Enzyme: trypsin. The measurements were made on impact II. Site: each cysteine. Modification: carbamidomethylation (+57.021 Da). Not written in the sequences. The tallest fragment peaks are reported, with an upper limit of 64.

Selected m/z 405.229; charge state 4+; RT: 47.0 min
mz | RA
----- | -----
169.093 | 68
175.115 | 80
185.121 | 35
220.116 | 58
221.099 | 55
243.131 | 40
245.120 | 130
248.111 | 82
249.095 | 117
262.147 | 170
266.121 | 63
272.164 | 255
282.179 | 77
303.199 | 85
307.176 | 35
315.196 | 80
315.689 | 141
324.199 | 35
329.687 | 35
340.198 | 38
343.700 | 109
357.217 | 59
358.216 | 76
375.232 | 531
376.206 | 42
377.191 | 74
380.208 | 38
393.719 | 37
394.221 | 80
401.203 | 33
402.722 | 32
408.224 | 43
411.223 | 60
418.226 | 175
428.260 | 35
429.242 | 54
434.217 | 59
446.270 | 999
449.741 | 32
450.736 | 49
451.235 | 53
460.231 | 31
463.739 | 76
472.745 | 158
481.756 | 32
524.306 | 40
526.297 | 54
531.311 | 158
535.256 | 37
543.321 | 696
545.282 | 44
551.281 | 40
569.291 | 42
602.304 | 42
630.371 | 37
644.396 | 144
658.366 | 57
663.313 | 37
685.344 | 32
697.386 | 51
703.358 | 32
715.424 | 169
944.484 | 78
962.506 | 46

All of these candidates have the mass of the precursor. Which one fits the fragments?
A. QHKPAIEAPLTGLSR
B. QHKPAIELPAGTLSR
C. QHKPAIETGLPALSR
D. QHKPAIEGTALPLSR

Candidate C, QHKPAIETGLPALSR. How many b and y ions does each candidate match? 5 for A, 5 for B, 11 for C and 7 for D.

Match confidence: very high, 99%
Fragment assignments:
y1+: 175.115
y2+: 262.147
y3+: 375.232
y4+: 446.270
y5+: 543.321
y5++: 272.164
y7++: 357.217
b2+: 266.121
b3+: 394.221
b7++: 402.722
b9+: 962.506
b9++: 481.756
y2-NH3+: 245.120
y3-NH3+: 358.216
y4-H2O+: 428.260
y4-NH3+: 429.242
y5-NH3+: 526.297
y9-NH3++: 463.739
b2-H2O+: 248.111
b2-NH3+: 249.095
b3-H2O+: 376.206
b3-NH3+: 377.191
b5-NH3+: 545.282
b6-NH3+: 658.366
b6-NH3++: 329.687
b7-H2O++: 393.719
b9-H2O+: 944.484
b9-H2O++: 472.745
internal IE: 243.131
internal PAI: 282.179
internal IETG: 401.203
internal PAIE: 411.223
internal PAIETG: 569.291